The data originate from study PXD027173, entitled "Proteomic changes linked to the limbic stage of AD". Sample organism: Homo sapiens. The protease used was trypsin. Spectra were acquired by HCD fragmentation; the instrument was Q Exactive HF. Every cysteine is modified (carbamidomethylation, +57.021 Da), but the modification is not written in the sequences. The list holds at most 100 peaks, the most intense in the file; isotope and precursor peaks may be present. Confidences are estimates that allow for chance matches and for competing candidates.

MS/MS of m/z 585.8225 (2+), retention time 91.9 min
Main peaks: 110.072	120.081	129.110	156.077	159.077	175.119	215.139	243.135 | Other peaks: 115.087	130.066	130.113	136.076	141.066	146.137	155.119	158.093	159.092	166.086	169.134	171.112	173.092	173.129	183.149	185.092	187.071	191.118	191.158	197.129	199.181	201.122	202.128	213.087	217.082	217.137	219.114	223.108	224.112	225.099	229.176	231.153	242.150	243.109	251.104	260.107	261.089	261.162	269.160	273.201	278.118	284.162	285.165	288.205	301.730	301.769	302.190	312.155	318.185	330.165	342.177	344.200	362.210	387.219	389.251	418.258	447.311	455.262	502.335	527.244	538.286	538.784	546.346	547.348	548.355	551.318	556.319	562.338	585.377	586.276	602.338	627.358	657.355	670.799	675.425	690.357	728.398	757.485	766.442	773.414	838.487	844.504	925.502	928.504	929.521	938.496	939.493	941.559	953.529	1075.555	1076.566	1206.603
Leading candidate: LESIATTLVSH 99%
Mass error: +1.1 ppm; Matched intensity: 24%; Observed mass: 1169.630 Da; Specificity: one end was not made by the enzyme; Order not fixed by the main ion series: L1-E2
Annotation: 110.072 -> imm(H), 215.139 -> a2, 156.077 -> y1, 243.135 -> b2, 243.109 -> y2, 728.398 -> y7, 312.155 -> b3-H2O, 342.177 -> y3, 330.165 -> b3, 657.355 -> y6, 928.504 -> y9, 225.099 -> y2-H2O, 556.319 -> y5, 455.262 -> y4